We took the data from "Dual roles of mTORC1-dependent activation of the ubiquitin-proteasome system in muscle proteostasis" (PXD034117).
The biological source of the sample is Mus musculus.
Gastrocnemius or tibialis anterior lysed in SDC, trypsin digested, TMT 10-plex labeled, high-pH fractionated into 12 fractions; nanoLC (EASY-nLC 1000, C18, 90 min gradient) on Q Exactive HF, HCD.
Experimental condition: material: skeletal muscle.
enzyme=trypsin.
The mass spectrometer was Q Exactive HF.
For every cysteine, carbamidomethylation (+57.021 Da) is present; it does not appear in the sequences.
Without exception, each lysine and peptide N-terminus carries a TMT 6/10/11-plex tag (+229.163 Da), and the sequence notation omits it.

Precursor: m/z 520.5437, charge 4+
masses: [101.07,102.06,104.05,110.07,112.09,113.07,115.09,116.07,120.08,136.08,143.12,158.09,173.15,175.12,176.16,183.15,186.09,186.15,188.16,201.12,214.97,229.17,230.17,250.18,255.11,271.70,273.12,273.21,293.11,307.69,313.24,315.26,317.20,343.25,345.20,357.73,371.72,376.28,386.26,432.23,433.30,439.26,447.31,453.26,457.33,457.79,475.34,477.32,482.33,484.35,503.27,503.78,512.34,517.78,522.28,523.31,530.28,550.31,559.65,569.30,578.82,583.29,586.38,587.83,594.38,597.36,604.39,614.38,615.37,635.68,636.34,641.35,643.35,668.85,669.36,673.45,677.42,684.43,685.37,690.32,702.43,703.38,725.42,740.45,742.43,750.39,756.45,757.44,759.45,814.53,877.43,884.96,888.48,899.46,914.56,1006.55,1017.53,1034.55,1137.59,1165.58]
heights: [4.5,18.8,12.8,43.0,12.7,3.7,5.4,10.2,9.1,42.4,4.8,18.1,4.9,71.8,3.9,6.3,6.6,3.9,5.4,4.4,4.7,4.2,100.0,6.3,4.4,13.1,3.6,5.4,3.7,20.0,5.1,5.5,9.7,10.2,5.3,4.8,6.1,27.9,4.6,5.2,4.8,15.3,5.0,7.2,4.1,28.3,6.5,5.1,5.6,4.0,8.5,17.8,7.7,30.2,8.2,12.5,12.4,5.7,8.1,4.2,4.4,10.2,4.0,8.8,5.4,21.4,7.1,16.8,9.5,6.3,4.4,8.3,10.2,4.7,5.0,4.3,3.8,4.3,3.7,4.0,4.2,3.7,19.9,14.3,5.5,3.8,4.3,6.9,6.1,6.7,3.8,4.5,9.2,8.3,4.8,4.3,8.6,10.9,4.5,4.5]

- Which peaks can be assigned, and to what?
  m/z 175.12: y1+ +R
m/z 914.56: y6+
m/z 457.79: y6++
m/z 523.31: y7++ +M
m/z 587.83: y8++ +E
m/z 669.36: y9++ +Y
m/z 343.25: b1+ +I
m/z 250.18: b2++ +R
m/z 614.38: b3+ +D
m/z 307.69: b3++
m/z 371.72: b4++ +Q
m/z 453.26: b5++ +Y
m/z 1034.55: b6+ +E
m/z 517.78: b6++
m/z 1165.58: b7+ +M
m/z 583.29: b7++
m/z 559.65: b10+++ +PGK
m/z 635.68: b12+++ +LD
m/z 158.09: y1-NH3+
m/z 273.12: y2-NH3+
m/z 578.82: y8-H2O++
m/z 482.33: b2-NH3+
m/z 597.36: b3-NH3+
m/z 725.42: b4-NH3+
m/z 888.48: b5-NH3+
m/z 1017.53: b6-NH3+
m/z 315.26: a1+
m/z 1006.55: a6+
m/z 1137.59: a7+
m/z 293.11: int. YE
m/z 512.34: int. PGK
m/z 586.38: int. KLD
m/z 740.45: int. PGKLD
m/z 101.07: imm Q
m/z 102.06: imm E
m/z 104.05: imm M
m/z 112.09: imm R-NH3
m/z 136.08: imm Y
m/z 230.17: intact tag

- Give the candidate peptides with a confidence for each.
  IRDQYEMPGKLDR
P(correct): 99%